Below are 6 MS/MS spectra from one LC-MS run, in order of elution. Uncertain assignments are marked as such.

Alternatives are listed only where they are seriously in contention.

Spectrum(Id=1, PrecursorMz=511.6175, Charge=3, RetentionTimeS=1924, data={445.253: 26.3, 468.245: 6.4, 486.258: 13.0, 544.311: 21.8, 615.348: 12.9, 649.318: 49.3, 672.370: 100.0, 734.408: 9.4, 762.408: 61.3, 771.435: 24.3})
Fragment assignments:
mz,ion
544.31,y5
615.35,y6 +A
672.37,y7 +G
771.44,y8 +V
486.26,b4
649.32,b5 +Y
762.41,b6 +L
468.25,b4-H2O
734.41,a6
Match: KELDYLVGAVSNPK
Reliability: 90%
Modifications: none | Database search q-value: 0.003 | Measured neutral mass: 1531.831 Da | Stretches of unproven order: K1-D4, V10-K14

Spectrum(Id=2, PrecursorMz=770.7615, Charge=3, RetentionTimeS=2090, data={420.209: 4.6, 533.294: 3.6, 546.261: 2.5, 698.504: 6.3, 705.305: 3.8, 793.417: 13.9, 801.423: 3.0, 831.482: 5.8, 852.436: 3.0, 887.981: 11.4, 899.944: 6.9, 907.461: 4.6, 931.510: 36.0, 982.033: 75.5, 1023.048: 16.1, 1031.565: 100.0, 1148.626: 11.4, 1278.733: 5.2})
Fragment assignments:
mz,ion
420.21,y4
533.29,y5 +I
793.42,y7 +PY
907.46,y8 +N
1148.63,y10 +KL
887.98,y16²⁺
931.51,y17²⁺ +S
982.03,y18²⁺ +T
1031.57,y19²⁺ +V
1023.05,y19-NH3²⁺
Match: FVVTSNGDVLKKLNPYIESGK with an M+2 precursor
Reliability: 90%
Modifications: none | Measured neutral mass: 2309.263 Da (M+2 peak) | Stretches of unproven order: F1-V2, N6-K11, K12-L13, P15-Y16, E18-K21

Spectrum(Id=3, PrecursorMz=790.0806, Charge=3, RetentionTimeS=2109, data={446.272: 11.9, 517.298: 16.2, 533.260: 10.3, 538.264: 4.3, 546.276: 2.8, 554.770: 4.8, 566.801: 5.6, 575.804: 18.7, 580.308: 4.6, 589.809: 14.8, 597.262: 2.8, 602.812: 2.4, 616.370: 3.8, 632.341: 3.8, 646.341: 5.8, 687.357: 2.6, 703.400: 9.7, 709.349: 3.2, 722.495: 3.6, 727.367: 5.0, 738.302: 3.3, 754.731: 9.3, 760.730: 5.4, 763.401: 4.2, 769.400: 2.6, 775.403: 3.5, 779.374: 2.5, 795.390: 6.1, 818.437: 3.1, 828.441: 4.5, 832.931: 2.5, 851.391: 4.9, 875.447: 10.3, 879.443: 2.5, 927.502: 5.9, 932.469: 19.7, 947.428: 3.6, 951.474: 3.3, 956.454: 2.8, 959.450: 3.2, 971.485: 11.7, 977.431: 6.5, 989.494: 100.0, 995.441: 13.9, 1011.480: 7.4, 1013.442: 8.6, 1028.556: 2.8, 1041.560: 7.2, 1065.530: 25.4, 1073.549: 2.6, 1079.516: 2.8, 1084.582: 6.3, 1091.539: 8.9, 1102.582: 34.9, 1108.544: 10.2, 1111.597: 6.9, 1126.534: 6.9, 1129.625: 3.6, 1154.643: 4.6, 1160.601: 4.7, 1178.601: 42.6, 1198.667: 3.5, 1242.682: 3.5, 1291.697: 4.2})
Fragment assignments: nothing assigned
Match: no peptide assigned
Measured neutral mass: 2367.220 Da

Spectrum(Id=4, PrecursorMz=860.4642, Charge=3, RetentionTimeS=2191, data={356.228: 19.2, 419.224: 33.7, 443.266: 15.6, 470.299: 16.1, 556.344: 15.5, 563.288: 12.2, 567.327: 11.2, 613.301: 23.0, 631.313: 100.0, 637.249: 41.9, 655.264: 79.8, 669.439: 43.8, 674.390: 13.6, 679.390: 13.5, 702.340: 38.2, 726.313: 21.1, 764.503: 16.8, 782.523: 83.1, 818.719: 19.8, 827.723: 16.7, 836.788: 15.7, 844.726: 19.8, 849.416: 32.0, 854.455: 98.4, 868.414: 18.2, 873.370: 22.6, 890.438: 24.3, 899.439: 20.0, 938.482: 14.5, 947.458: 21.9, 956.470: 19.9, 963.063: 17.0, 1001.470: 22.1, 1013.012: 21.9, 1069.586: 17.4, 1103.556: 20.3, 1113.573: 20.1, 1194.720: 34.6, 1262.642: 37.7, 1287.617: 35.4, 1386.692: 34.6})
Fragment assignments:
mz,ion
419.22,y4
655.26,y6 +PD(+23.96)
726.31,y7 +A
873.37,y8 +F
1001.47,y9 +K
899.44,y17²⁺
836.79,y24³⁺
356.23,b4
443.27,b5 +S
556.34,b6 +L
669.44,b7 +L
782.52,b8 +L
1194.72,b12
963.06,b19²⁺
637.25,y6-H2O
890.44,y17-H2O²⁺
947.46,y18-NH3²⁺
1103.56,y21-H2O²⁺
764.50,b8-H2O
854.46,precursor-H2O³⁺
Match: AKGVSLLLPTDVVVADKFAPDANSK plus an aluminium ion in place of three protons (+23.958 Da), site not determined
Reliability: 40%
Next best: none of these, probability 60%
Measured neutral mass: 2578.371 Da

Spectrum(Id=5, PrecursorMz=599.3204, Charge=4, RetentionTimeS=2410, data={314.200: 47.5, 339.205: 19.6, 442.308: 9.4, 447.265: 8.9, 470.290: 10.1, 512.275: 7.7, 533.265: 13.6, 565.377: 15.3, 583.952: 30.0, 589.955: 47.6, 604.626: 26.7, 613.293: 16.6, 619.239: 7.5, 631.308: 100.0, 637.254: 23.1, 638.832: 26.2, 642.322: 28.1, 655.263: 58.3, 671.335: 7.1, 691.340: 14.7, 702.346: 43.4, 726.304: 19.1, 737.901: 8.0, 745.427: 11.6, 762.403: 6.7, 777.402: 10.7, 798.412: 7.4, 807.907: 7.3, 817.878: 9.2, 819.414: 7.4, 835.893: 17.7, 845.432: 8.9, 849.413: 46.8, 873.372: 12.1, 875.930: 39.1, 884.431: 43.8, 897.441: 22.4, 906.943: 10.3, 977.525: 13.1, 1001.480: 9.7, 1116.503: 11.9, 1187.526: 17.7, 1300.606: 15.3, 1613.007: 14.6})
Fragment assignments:
mz,ion
655.26,y6
726.30,y7 +A
873.37,y8 +F
1001.48,y9 +K
1116.50,y10 +D
1187.53,y11 +A
1300.61,y12 +I
604.63,y17³⁺
642.32,y18³⁺ +L
470.29,b5
637.25,y6-H2O
691.34,y13-H2O²⁺
849.41,y16-NH3²⁺
897.44,y17-H2O²⁺
339.21,b4-H2O
565.38,b6-H2O
512.28,int PTDVV
Match: GVSLLLPTDVVIADKFAPDANSK + an aluminium ion in place of three protons (+23.958 Da) (site open)
Reliability: 40%
Next best: none of these, probability 60%
Measured neutral mass: 2393.252 Da

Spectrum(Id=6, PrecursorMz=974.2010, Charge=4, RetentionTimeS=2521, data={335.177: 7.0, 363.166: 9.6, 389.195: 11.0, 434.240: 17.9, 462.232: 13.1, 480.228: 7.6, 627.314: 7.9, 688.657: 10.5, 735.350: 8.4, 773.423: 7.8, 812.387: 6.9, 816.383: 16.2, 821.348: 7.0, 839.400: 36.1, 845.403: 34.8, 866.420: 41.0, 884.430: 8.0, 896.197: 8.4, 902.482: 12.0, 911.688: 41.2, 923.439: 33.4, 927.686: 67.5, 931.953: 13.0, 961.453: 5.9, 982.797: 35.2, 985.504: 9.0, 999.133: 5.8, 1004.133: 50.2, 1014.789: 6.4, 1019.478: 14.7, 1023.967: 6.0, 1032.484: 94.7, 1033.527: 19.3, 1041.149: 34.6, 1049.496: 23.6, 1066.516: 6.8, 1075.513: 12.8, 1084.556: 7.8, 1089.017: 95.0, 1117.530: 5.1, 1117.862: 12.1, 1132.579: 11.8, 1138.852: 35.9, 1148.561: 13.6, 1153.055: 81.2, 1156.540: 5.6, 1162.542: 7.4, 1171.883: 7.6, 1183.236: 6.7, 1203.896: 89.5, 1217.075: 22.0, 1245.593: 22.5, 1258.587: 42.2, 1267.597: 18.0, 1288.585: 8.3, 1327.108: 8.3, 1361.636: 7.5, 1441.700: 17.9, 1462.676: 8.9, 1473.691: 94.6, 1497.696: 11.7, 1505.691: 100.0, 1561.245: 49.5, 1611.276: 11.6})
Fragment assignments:
mz,ion
773.42,y6
902.48,y7 +E
1049.50,y8 +M(+15.99)
1148.56,y9 +V
1505.69,y24²⁺
1004.13,y24³⁺
1138.85,y27³⁺ +FEQ
1171.88,y28³⁺ +V
927.69,y30⁴⁺ +PP
627.31,b6
884.43,b8 +EQ
985.50,y8-CH4SO
1032.48,y8-NH3
1473.69,y24-CH4SO²⁺
363.17,b4-H2O
462.23,b5-H2O
866.42,b8-H2O
Match: EGPPVFEQPEM(+31.99)TYEKLMEYGNMLVM(+15.99)EQENVKR
Reliability: 20%
Next best: EGPPVFEQPEM(+15.99)TYEKLM(+31.99)EYGNMLVMEQENVKR, probability 5%; none of these, probability 75%
Measured neutral mass: 3892.775 Da

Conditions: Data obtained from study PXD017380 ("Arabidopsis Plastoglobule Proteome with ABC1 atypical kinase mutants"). Derived from Arabidopsis thaliana. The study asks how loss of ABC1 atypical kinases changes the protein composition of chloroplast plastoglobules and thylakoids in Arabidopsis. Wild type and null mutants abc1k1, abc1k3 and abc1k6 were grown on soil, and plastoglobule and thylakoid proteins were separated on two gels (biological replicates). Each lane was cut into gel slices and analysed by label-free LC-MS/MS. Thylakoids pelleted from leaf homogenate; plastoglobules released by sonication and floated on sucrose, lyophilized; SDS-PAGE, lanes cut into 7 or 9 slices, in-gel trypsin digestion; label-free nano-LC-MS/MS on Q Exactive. Sample conditions: strain: Col-0; time: 2.5 weeks growth; medium: soil, 16 hour photoperiod. Protease: trypsin. MS used: Q Exactive.